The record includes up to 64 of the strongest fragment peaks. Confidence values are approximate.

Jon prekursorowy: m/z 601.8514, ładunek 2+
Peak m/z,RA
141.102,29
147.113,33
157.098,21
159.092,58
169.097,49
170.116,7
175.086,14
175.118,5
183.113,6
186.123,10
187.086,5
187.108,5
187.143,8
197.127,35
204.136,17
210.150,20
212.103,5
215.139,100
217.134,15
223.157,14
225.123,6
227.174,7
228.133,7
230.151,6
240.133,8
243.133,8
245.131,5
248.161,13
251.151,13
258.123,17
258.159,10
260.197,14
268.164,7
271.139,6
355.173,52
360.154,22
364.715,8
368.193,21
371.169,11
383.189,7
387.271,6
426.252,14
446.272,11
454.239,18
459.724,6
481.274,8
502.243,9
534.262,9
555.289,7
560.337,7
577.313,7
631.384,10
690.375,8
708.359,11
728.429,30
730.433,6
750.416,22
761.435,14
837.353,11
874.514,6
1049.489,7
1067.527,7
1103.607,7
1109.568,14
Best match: VGATLALMWLK
Confidence: 0.99
Other contenders: -
Mods: none
Chemical formula: C57H95N13O13S
Calculated mass: 1201.6893 Da
Mass error: -0.9 ppm
Explained intensity: 19%
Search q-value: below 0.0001
Taxon: Homo sapiens
Observed mass: 1201.688 Da
Order not fixed by the main ion series: A6-L7
Labelled peaks: 147.11 [y1] | 157.10 [b2] | 159.09 [immonium W] | 228.13 [b3] | 260.20 [y2] | 446.27 [y3] | 577.31 [y4] | 761.44 [y6] | 874.51 [y7] | 1103.61 [y10]

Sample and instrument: The origin of the sample is Homo sapiens. Conditions of this sample: material: whole ejaculate; clinical group: healthy normozoospermic fertile. Digestion enzyme: trypsin. The spectra were recorded on Q Exactive HF.